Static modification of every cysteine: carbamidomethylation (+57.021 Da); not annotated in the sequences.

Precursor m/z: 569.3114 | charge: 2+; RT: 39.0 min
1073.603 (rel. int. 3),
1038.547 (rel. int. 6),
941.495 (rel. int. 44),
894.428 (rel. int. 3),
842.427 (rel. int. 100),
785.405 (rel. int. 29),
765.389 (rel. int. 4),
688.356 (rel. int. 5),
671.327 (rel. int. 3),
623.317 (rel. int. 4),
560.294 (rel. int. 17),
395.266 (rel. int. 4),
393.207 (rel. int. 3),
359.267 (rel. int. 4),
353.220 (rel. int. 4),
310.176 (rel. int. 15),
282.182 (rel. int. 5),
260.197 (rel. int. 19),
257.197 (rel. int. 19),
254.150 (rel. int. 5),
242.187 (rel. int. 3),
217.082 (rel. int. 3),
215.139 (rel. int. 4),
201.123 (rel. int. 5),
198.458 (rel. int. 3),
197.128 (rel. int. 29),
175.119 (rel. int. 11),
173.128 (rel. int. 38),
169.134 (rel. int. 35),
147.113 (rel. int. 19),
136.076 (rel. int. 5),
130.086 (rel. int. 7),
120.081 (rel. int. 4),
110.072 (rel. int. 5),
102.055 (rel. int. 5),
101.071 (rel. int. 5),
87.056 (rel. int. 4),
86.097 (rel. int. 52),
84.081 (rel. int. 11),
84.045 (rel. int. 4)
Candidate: VPVGPQGAWAR
Reliability: 0.99
Calculated mass: 1136.6091 Da | Precursor error: -0.7 ppm | Cleavages seen: 7 of 10 | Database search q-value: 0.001 | Precursor neutral mass: 1136.608 Da | Stretches of unproven order: G7-A10
Peak assignments:
1073.603 (rel. int. 3) unassigned,
1038.547 (rel. int. 6) y10,
941.495 (rel. int. 44) y9,
894.428 (rel. int. 3) unassigned,
842.427 (rel. int. 100) y8,
785.405 (rel. int. 29) y7,
765.389 (rel. int. 4) unassigned,
688.356 (rel. int. 5) y6,
671.327 (rel. int. 3) y6-NH3,
623.317 (rel. int. 4) unassigned,
560.294 (rel. int. 17) y5,
395.266 (rel. int. 4) unassigned,
393.207 (rel. int. 3) y7 2+,
359.267 (rel. int. 4) unassigned,
353.220 (rel. int. 4) b4,
310.176 (rel. int. 15) unassigned,
282.182 (rel. int. 5) unassigned,
260.197 (rel. int. 19) unassigned,
257.197 (rel. int. 19) unassigned,
254.150 (rel. int. 5) internal PVG,
242.187 (rel. int. 3) unassigned,
217.082 (rel. int. 3) unassigned,
215.139 (rel. int. 4) unassigned,
201.123 (rel. int. 5) unassigned,
198.458 (rel. int. 3) unassigned,
197.128 (rel. int. 29) b2,
175.119 (rel. int. 11) y1,
173.128 (rel. int. 38) unassigned,
169.134 (rel. int. 35) a2,
147.113 (rel. int. 19) unassigned,
136.076 (rel. int. 5) unassigned,
130.086 (rel. int. 7) unassigned,
120.081 (rel. int. 4) unassigned,
110.072 (rel. int. 5) unassigned,
102.055 (rel. int. 5) unassigned,
101.071 (rel. int. 5) Q immonium,
87.056 (rel. int. 4) unassigned,
86.097 (rel. int. 52) unassigned,
84.081 (rel. int. 11) unassigned,
84.045 (rel. int. 4) Q-NH3 immonium

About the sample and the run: Species: Schistosoma mansoni. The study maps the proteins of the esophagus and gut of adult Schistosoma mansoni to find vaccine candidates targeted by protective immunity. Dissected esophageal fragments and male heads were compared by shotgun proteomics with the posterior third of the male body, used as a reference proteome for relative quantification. Recorded for this sample: material: esophageal fragment; time: adult, 45 days after mouse infection. Proteins were subjected to digestion with trypsin.